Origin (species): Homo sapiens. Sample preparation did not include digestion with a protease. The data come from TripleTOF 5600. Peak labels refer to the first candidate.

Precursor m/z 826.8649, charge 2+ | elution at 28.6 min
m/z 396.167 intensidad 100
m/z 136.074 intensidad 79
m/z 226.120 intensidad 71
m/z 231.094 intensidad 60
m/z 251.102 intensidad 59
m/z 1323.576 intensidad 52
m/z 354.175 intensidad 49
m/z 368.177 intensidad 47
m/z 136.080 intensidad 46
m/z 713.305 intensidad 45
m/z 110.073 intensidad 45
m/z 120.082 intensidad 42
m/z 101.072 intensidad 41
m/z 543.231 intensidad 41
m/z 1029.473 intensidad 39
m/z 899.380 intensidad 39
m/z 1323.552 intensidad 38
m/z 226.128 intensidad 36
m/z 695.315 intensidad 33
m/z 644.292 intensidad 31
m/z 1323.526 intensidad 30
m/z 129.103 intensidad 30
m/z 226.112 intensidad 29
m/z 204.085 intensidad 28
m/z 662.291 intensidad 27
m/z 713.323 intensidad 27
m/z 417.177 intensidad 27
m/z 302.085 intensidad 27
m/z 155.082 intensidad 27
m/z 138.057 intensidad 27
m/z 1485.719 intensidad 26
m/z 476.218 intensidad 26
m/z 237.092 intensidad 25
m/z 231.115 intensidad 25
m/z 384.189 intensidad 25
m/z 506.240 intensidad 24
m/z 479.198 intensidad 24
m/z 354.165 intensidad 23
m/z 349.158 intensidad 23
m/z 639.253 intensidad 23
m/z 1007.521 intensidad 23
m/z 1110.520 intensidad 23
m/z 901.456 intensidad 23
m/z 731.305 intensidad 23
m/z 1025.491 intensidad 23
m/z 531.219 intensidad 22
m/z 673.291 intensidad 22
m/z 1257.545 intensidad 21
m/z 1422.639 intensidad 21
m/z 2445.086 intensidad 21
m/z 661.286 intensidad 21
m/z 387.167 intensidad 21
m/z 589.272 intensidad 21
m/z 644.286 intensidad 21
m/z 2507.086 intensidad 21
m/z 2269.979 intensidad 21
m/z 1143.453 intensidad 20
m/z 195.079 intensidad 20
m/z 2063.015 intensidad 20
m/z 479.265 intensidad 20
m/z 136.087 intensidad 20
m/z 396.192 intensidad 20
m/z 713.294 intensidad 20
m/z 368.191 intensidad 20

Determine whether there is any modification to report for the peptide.
Yes, it bears cyclisation to pyroglutamate on the N-terminus.

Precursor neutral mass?
1651.715 Da; that is (m/z − 1.00728) times 2.

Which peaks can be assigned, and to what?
[(101.072, "immonium Q"), (110.073, "immonium H"), (120.082, "immonium F"), (231.094, "y2"), (231.115, "a2"), (368.177, "a3"), (396.167, "b3"), (506.240, "y5-H2O"), (543.231, "b4"), (639.253, "y6"), (644.286, "b5"), (662.291, "b11++"), (713.305, "b6-H2O"), (731.305, "b6"), (899.380, "b7-H2O"), (1110.520, "y10"), (1257.545, "y11"), (1323.552, "b11"), (1422.639, "b12")]

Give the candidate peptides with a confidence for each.
(pyro)-QFHFTSWPDHGVPD
Estimated probability: 0.99
Also possible: none found